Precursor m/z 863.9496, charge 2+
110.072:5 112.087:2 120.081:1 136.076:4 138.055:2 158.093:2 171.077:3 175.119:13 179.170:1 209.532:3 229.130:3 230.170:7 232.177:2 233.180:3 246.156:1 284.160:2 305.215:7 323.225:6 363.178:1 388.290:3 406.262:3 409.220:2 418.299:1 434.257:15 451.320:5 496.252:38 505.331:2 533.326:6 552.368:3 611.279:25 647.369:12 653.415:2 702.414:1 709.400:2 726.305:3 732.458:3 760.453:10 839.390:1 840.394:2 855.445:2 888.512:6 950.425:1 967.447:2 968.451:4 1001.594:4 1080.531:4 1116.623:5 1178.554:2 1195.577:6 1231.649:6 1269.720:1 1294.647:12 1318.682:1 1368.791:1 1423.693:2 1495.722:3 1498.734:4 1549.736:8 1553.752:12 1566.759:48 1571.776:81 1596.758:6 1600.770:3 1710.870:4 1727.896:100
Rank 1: [TMTpro]-EVNIQLDDSYAR
Estimated probability: 99%
Calculated mass: 1725.8858 Da
Share of listed intensity explained: 34%
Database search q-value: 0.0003
Taxon: Python bivittatus
Measured neutral mass: 1725.885 Da
Residues whose order the peaks leave open: none
Annotation: [(496.252, "y4"), (611.279, "y5"), (434.257, "b1"), (175.119, "y1"), (647.369, "b3"), (760.453, "b4"), (305.215, "cleaved tag"), (1231.649, "b8"), (888.512, "b5"), (533.326, "b2"), (1116.623, "b7"), (1080.531, "y9"), (136.076, "imm Y"), (1001.594, "b6"), (406.262, "a1"), (229.130, "y2-NH3"), (726.305, "y6"), (732.458, "a4"), (855.445, "p-NH3++"), (158.093, "y1-NH3"), (505.331, "a2"), (967.447, "y8"), (409.220, "y3"), (112.087, "imm R-NH3"), (246.156, "y2"), (950.425, "y8-NH3"), (1318.682, "b9"), (839.390, "y7")]

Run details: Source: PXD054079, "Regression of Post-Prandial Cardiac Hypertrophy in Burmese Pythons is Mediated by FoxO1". Derived from Python bivittatus. Conditions of this sample: material: heart ventricle tissue; mixed: pooled feeding timepoints (TMT multiplex). Enzymatic digestion was performed using trypsin. Run on Q Exactive HF-X. Note that fragments of known charge are reported as if singly charged.